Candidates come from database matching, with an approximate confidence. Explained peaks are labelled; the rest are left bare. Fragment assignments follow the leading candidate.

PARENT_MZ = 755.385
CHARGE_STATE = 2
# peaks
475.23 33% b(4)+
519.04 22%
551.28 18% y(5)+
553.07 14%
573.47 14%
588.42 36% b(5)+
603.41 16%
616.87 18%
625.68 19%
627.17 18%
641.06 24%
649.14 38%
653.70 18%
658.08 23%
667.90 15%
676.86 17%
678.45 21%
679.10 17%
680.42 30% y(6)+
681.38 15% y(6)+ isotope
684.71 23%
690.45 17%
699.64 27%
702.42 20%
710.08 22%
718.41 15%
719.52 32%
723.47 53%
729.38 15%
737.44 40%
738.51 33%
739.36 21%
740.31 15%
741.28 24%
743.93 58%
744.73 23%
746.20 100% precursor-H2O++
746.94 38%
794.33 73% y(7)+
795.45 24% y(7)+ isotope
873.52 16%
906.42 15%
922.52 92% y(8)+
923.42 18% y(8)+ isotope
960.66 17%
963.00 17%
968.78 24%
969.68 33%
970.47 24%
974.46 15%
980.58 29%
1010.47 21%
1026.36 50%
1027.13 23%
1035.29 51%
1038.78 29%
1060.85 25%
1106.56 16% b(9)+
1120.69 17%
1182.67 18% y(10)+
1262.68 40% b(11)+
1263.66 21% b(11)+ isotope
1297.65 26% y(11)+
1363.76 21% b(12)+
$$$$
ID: VIDFLQNEM(ox)GVTK
ID confidence: secure, 99%
Calculated monoisotopic mass: 1508.7545 Da; Bonds covered: 10 of 12; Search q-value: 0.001; Neutral mass: 1508.755 Da; Residues the ladder does not order: V1-I2, G10-V11

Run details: Organisms in this study: Bathymodiolus thermophilus and Bathymodiolus azoricus. Recorded for this sample: material: gill tissue. Digestion of the proteins employed trypsin. Expect fragment mass errors of up to 0.5 m/z.